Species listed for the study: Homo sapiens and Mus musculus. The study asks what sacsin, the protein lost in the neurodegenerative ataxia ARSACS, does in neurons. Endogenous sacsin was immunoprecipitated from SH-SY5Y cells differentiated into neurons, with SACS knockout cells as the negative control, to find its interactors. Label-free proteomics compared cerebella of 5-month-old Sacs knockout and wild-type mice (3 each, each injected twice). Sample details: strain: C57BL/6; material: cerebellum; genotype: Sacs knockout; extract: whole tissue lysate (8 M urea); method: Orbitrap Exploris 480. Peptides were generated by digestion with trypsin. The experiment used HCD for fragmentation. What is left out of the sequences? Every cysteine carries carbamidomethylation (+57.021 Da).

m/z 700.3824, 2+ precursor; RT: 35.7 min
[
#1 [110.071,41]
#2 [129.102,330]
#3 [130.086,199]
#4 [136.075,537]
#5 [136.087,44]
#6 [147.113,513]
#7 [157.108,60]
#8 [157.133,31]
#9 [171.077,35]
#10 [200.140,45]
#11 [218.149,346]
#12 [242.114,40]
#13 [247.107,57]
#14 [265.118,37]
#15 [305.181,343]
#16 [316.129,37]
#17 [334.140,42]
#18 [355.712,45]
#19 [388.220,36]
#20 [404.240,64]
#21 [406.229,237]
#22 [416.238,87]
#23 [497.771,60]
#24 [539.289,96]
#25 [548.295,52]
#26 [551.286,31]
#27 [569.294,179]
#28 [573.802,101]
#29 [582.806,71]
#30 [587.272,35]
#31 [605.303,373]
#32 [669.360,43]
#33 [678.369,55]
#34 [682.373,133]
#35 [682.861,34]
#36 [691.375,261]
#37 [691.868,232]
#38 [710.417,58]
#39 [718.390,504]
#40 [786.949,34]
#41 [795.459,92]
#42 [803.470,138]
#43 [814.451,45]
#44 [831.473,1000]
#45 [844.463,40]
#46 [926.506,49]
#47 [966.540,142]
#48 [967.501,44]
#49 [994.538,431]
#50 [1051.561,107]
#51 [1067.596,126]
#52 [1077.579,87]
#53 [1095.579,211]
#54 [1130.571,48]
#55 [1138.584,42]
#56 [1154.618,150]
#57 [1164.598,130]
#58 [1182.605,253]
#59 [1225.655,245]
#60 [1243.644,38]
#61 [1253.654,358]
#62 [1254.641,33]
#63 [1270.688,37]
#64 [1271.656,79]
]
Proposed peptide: RIYGDIIYTSAK
Conf.: 99%
Calculated monoisotopic mass: 1398.7507 Da
Error: -0.3 ppm
Backbone bonds with an ion: 10 of 11
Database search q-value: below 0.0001
Protein match: Succinate-semialdehyde dehydrogenase, mitochondrial (Aldh5a1, Q8BWF0)
Position in protein: 161-172
Taxon: Mus musculus
Neutral mass: 1398.750 Da
Annotation: 147.11 is y1 | 218.15 is y2 | 305.18 is y3 | 406.23 is y4 | 569.29 is y5 | 682.37 is y6 | 795.46 is y7 | 967.50 is y9 | 1130.57 is y10 | 1243.64 is y11 | 605.30 is b5 | 718.39 is b6 | 831.47 is b7 | 416.24 is b7++ | 994.54 is b8 | 497.77 is b8++ | 1095.58 is b9 | 548.30 is b9++ | 1182.61 is b10 | 1253.65 is b11 | 129.10 is y1-H2O | 130.09 is y1-NH3 | 200.14 is y2-H2O | 388.22 is y4-H2O | 551.29 is y5-H2O | 1225.66 is y11-H2O | 814.45 is b7-NH3 | 1077.58 is b9-H2O | 539.29 is b9-H2O++ | 1164.60 is b10-H2O | 582.81 is b10-H2O++ | 803.47 is a7 | 966.54 is a8 | 1154.62 is a10 | 691.38 is precursor-H2O++ | 691.87 is precursor-NH3++ | 247.11 is int YT-H2O | 265.12 is int YT | 136.08 is Y immonium